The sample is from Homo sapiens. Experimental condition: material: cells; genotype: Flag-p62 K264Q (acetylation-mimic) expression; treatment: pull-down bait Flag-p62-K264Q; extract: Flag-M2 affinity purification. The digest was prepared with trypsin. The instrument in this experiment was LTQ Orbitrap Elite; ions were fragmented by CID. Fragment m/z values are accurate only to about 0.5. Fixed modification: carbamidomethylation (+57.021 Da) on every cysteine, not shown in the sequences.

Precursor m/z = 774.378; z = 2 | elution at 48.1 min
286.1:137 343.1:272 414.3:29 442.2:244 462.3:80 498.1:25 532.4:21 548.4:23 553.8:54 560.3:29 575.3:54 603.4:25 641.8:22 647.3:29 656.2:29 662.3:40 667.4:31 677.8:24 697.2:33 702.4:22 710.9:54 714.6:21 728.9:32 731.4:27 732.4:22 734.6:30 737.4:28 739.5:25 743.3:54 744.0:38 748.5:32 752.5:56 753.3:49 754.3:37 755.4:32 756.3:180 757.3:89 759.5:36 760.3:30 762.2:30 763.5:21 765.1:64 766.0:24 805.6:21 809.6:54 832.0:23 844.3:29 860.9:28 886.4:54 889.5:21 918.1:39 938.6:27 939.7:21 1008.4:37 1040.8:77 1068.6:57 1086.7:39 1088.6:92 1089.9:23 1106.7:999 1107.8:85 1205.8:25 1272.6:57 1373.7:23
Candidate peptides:
- [Formyl]-GEAGVPAEFSIWTR (highly likely, 90%)
Formula: C70H102N18O22
Explained intensity: 58%
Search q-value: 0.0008
Protein: Filamin-B (FLNB, O75369)
Species: Homo sapiens
Order not fixed by the main ion series: G1-E2, P6-A7
Peaks accounted for:
286.1 137 b3
343.1 272 b4
414.3 29 a5
442.2 244 b5
462.3 80 y3
498.1 25 unknown
532.4 21 unknown
548.4 23 unknown
553.8 54 y9 2+
560.3 29 unknown
575.3 54 y4
603.4 25 y10 2+
641.8 22 unknown
647.3 29 unknown
656.2 29 unknown
662.3 40 y5
667.4 31 y12 2+
677.8 24 unknown
697.2 33 unknown
702.4 22 unknown
710.9 54 unknown
714.6 21 unknown
728.9 32 unknown
731.4 27 unknown
732.4 22 unknown
734.6 30 unknown
737.4 28 unknown
739.5 25 b8
743.3 54 unknown
744.0 38 unknown
748.5 32 unknown
752.5 56 unknown
753.3 49 unknown
754.3 37 unknown
755.4 32 unknown
756.3 180 unknown
757.3 89 unknown
759.5 36 unknown
760.3 30 unknown
762.2 30 unknown
763.5 21 unknown
765.1 64 unknown
766.0 24 unknown
805.6 21 unknown
809.6 54 unknown
832.0 23 unknown
844.3 29 unknown
860.9 28 unknown
886.4 54 b9
889.5 21 unknown
918.1 39 unknown
938.6 27 y7
939.7 21 y7 M+1
1008.4 37 unknown
1040.8 77 unknown
1068.6 57 unknown
1086.7 39 unknown
1088.6 92 y9-H2O
1089.9 23 unknown
1106.7 999 y9
1107.8 85 y9 M+1
1205.8 25 y10
1272.6 57 b12
1373.7 23 b13